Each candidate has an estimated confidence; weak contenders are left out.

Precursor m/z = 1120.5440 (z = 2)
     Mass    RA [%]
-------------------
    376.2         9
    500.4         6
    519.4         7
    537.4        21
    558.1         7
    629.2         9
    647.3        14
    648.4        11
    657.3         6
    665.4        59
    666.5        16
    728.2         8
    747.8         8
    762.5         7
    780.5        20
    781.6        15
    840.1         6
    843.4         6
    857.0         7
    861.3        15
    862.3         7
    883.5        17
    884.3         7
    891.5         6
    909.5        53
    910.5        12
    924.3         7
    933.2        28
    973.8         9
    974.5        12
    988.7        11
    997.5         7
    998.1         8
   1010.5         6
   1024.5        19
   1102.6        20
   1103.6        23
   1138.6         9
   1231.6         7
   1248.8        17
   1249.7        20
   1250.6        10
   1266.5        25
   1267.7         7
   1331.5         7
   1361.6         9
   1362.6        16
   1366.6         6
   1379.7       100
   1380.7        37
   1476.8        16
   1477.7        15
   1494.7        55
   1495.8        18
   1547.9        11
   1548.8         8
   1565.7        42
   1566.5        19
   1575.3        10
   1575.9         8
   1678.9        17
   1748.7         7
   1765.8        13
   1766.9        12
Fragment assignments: 537.4 is y4; 665.4 is y5 +Q; 780.5 is y6 +D; 909.5 is y7 +E; 1024.5 is y8 +D; 1138.6 is y9 +N; 1266.5 is y10 +Q; 1379.7 is y11 +L; 1494.7 is y12 +D; 747.8 is y12^2; 1565.7 is y13 +A; 1678.9 is y14 +L; 840.1 is y14^2; 1765.8 is y15 +S; 883.5 is y15^2; 933.2 is y16^2 +V; 997.5 is y17^2 +E; 376.2 is b3 +VFE; 974.5 is b9; 1102.6 is b10 +Q; 1575.9 is b14; 519.4 is y4-H2O; 762.5 is y6-H2O; 891.5 is y7-H2O; 1361.6 is y11-H2O; 1362.6 is y11-NH3; 1748.7 is y15-NH3; 988.7 is y17-H2O^2; 657.3 is b6-H2O; 843.4 is b8-H2O; 647.3 is a6 or y5-H2O; 666.5 is y5 13C; 910.5 is y7 13C; 1267.7 is y10 13C; 1380.7 is y11 13C; 1495.8 is y12 13C; 1566.5 is y13 13C; 1766.9 is y15 13C
Leading candidate: VFEVSLADLQNDEDQAYRK (very high, 99%)
Modifications: none | Formula: C97H150N26O35 | Error: -1.0 ppm | Explained intensity: 73% | Backbone bonds with an ion: 14 of 18 | Order not fixed by the main ion series: V1-F2, A16-K19

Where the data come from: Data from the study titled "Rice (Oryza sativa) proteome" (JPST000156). Species sampled: Oryza sativa. Tryptic digests of cultured rice cell proteins, optionally fractionated by SCX or IEF; nanoLC-MS/MS on an LTQ Orbitrap hybrid ion trap-orbitrap. Conditions of this sample: material: undifferentiated cultured cells; extract: tryptic digest. Cleavage enzyme: trypsin. Instrument | LTQ Orbitrap. Low-resolution MS/MS; allow 0.5 m/z on fragment masses.